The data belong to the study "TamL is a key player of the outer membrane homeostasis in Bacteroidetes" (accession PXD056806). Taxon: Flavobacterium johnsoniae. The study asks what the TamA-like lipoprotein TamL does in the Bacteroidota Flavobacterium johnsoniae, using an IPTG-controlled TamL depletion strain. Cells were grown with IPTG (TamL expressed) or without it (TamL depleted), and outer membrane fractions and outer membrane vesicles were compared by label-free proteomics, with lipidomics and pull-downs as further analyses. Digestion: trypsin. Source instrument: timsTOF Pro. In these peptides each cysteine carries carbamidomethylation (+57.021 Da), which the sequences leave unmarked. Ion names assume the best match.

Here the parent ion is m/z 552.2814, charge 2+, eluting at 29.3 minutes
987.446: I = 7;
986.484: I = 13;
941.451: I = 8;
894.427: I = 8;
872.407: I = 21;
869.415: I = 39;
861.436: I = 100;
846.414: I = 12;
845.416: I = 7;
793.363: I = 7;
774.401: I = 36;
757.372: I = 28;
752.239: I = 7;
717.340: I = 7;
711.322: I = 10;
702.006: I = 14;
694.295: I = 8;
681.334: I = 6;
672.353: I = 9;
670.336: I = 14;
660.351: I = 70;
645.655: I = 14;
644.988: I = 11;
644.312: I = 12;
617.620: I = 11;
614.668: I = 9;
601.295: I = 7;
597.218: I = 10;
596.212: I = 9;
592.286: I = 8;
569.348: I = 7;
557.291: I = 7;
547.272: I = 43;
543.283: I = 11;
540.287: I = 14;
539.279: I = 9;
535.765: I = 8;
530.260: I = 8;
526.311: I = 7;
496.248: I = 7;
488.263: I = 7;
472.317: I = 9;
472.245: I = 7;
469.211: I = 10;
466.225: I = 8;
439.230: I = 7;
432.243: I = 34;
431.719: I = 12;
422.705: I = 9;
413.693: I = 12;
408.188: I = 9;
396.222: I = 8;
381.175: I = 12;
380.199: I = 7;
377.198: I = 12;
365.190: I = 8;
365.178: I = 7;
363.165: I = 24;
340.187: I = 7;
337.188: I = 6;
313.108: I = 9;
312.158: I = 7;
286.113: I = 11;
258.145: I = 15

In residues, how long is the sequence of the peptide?
The peptide has 10 residues.

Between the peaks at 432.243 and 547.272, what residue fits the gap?
The interval measures 115.029 and matches aspartate (D), residue mass 115.027.

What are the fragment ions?
y8+ (861.436), y6+ (660.351), y5+ (547.272), y7+ (774.401), y4+ (432.243), y7-NH3+ (757.372), y2-H2O+ (258.145), precursor-H2O++ (543.283), b7-H2O+ (711.322), b5-H2O+ (539.279), y8-NH3++ (422.705), b3-H2O+ (312.158), b5+ (557.291)

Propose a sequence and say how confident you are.
1) ELSNLDGVEK: firm, 99%

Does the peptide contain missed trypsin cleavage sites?
Missed sites: 0.

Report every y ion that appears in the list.
y4, y5, y6, y7 and y8.

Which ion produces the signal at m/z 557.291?
mz=557.291; ion=b5+; description=the first 5 residues (ELSNL), charge 1+

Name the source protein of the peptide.
Fjo10 (fjo10, Q9EZL5), residues 72 to 81 (shared; other genes: 2).